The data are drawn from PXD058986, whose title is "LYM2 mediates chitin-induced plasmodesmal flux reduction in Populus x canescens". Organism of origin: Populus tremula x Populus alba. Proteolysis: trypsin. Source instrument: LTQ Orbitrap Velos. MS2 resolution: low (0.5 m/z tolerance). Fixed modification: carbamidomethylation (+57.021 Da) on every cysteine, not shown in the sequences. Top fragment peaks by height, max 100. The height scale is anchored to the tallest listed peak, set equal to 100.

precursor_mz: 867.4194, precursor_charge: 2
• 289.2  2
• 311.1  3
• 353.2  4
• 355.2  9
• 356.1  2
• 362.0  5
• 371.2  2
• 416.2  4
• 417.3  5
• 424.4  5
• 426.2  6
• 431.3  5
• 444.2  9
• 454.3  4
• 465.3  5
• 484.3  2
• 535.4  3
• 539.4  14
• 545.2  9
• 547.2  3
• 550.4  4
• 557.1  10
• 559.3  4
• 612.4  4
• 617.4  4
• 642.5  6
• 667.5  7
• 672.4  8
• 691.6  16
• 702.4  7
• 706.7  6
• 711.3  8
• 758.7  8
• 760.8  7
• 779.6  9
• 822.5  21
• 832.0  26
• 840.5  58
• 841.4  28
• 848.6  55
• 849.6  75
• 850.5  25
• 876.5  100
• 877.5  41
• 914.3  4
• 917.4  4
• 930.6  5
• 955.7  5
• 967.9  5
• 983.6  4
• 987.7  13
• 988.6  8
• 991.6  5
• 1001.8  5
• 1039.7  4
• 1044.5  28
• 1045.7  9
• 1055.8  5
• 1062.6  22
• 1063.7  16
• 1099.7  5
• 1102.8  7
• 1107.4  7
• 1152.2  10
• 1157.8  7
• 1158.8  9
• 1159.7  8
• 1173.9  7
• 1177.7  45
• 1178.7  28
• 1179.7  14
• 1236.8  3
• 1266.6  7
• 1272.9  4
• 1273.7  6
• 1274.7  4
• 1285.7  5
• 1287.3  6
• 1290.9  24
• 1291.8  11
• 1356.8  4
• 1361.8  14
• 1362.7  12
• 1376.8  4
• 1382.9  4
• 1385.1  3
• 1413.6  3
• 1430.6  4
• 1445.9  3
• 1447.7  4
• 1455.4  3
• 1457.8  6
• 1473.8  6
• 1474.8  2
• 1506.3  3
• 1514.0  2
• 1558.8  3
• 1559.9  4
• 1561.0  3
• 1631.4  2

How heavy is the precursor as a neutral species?
With 1.00728 as the proton mass, (m/z − 1.00728) × 2 = 1732.824 Da.

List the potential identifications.
1. DGTVAIDGEPSFEQLR: 99%

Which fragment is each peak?
mz,ion
779.6,y6
876.5,y7
1062.6,y9
1177.7,y10
1290.9,y11
1361.8,y12
444.2,b5
672.4,b7
1559.9,b15
987.7,y8-H2O
1044.5,y9-H2O
1273.7,y11-NH3
355.2,b4-H2O
426.2,b5-H2O
539.4,b6-H2O
840.5,b9-H2O
356.1,b4-H2O isotope
841.4,b9-H2O isotope
877.5,y7 isotope
1045.7,y9-H2O isotope
1063.7,y9 isotope
1178.7,y10 isotope
1274.7,y11-NH3 isotope
1291.8,y11 isotope
1362.7,y12 isotope
1561.0,b15 isotope

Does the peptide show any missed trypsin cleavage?
No.

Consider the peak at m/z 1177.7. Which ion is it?
Peak at m/z 1177.7, assigned y10: the last 10 residues (DGEPSFEQLR), charge 1+.

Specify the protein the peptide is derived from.
leucine--tRNA ligase (POPTR_011G009600, A0A2K1YE48, Populus trichocarpa), residues 800 to 815 (other genes whose proteins hold it: 3).

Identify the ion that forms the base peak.
The peak at m/z 876.5 is assigned to y7, which represents the last 7 residues (PSFEQLR), charge 1+.